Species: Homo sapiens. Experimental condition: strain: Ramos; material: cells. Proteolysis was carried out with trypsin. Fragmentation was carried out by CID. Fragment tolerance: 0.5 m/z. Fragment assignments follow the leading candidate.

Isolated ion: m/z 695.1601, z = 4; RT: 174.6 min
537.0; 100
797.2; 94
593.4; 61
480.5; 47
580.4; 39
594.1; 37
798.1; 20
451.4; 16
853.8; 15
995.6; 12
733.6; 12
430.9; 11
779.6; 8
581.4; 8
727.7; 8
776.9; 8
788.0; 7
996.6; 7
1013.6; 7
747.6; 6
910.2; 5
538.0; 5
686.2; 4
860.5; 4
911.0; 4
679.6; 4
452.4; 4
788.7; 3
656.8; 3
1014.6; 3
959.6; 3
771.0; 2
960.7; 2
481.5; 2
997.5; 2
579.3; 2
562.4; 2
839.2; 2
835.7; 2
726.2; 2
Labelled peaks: 537.0 is b7++, 797.2 is y12++, 593.4 is b8++, 480.5 is b6++, 580.4 is y2, 451.4 is y1, 853.8 is y13++, 430.9 is b5++, 581.4 is y2 isotope, 747.6 is b4, 910.2 is y14++, 860.5 is b5, 679.6 is y3, 452.4 is y1 isotope, 562.4 is y2-H2O
Peptide call: (tmtpro)-ELSLLVLLPDDGVELSTVEK(tmtpro)
Match probability: 90%
PTMs: a TMTpro tag on the N-terminus and a TMTpro tag on K20 | Calculated mass: 2776.5971 Da | Error: +5.1 ppm | Share of listed intensity explained: 71% | Bonds covered: 8 of 19 | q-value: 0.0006 | Protein's organism: Homo sapiens